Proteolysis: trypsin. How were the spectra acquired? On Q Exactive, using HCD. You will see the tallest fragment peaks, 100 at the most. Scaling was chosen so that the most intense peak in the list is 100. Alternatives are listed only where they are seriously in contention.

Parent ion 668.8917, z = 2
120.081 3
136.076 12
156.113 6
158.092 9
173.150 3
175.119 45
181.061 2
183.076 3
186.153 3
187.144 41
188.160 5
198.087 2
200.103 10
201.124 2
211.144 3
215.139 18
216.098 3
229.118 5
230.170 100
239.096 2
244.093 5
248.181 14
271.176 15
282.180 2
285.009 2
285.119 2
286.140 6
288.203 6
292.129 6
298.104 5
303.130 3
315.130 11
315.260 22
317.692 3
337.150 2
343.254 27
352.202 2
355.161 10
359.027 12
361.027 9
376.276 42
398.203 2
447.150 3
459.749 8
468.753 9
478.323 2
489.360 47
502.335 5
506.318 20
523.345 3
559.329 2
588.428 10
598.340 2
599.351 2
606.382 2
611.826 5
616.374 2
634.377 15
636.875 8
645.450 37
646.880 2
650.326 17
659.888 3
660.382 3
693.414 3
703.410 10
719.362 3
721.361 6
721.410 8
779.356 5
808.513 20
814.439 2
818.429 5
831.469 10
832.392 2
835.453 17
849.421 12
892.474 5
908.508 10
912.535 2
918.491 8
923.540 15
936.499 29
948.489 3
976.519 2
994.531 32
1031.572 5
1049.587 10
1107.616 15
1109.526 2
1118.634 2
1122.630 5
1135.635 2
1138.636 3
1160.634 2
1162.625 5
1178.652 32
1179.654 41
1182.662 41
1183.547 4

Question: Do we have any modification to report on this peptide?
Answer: Yes. Reportable: a TMT 6/10/11-plex tag on the N-terminus.

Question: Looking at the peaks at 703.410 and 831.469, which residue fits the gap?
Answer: Gap: 128.059 | Match: glutamine (Q) | Residue mass: 128.059

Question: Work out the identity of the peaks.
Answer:
* 136.076 = imm. Y
* 158.092 = y1-NH3
* 175.119 = y1
* 230.170 = tag ion
* 271.176 = y2-NH3
* 285.119 = int SNT-H2O
* 288.203 = y2
* 303.130 = int SNT
* 315.260 = a1
* 343.254 = b1
* 478.323 = a2
* 502.335 = y4
* 506.318 = b2
* 599.351 = y5-NH3
* 606.382 = a3
* 616.374 = y5
* 634.377 = b3
* 659.888 = prec-H2O++
* 660.382 = prec-NH3++
* 693.414 = a4
* 703.410 = y6
* 721.410 = b4
* 814.439 = y7-NH3
* 818.429 = b5-NH3
* 831.469 = y7
* 835.453 = b5
* 908.508 = a6
* 918.491 = b6-H2O
* 936.499 = b6
* 976.519 = y8-H2O
* 994.531 = y8
* 1031.572 = b7-H2O
* 1049.587 = b7

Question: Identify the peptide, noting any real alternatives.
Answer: {"[TMT6plex]-LYQSNTILR": 0.99}

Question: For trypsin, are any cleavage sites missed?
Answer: No missed cleavages.

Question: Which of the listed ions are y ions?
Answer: y1, y2, y4, y5, y6, y7 and y8.

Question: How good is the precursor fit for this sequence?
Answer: Calculated m/z: 668.8929; error: -1.9 ppm.

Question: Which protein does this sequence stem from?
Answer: Glutathione S-transferase P (GSTP1, P09211), residues 63 to 71.